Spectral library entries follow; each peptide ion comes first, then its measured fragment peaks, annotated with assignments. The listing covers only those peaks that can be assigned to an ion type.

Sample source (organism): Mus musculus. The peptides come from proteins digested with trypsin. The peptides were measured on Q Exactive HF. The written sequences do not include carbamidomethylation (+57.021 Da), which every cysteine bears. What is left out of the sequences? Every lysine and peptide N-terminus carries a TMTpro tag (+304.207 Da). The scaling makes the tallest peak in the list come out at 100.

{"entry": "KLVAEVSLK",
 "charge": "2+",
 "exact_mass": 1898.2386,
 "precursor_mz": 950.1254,
 "peaks": [[305.214, 78, "tag ion"], [451.319, 100, "y1"], [564.404, 19, "y2"], [651.436, 47, "y3"], [737.516, 56, "b1"], [750.505, 16, "y4"], [850.600, 32, "b2"], [879.546, 12, "y5"], [921.675, 12, "a3"], [1020.703, 19, "b4"], [1049.651, 13, "y7"], [1149.749, 43, "b5"], [1162.737, 17, "y8"], [1248.818, 31, "b6"], [1335.848, 17, "b7"]]}
Confidence in the match: 99%

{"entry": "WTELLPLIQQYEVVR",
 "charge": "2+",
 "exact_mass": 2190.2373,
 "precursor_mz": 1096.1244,
 "peaks": [[136.076, 21, "immonium Y"], [159.092, 20, "immonium W"], [175.119, 42, "y1"], [183.149, 24, "internal LP-28"], [211.144, 28, "internal LP"], [305.214, 57, "tag ion"], [373.256, 15, "y3"], [463.299, 41, "a1"], [491.294, 42, "b1"], [592.342, 19, "b2"], [693.389, 11, "a3"], [721.385, 69, "b3"], [806.474, 14, "a4"], [834.469, 66, "b4"], [921.480, 12, "y7"], [947.553, 54, "b5"], [1034.566, 9, "y8"], [1244.700, 100, "y10"], [1357.785, 27, "y11"], [1470.868, 22, "y12"], [1599.911, 11, "y13"], [1600.916, 15, "y13+i"], [1700.960, 29, "y14"], [1701.965, 33, "y14+i"]]}
Confidence in the match: 99%

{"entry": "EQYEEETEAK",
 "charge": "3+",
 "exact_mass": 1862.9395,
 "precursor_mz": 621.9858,
 "peaks": [[136.076, 50, "immonium Y"], [203.103, 13, "internal ET-28"], [213.087, 20, "internal ET-18"], [231.098, 11, "internal ET"], [241.082, 25, "internal EE-18"], [259.092, 15, "internal EE"], [305.214, 33, "tag ion"], [434.257, 37, "b1"], [451.320, 100, "y1"], [522.357, 71, "y2"], [562.316, 93, "b2"], [651.401, 20, "y3"], [697.385, 17, "a3"], [725.379, 43, "b3"], [752.447, 12, "y4"], [826.427, 9, "a4"], [854.421, 52, "b4"], [983.464, 31, "b5"]]}
Confidence in the match: 99%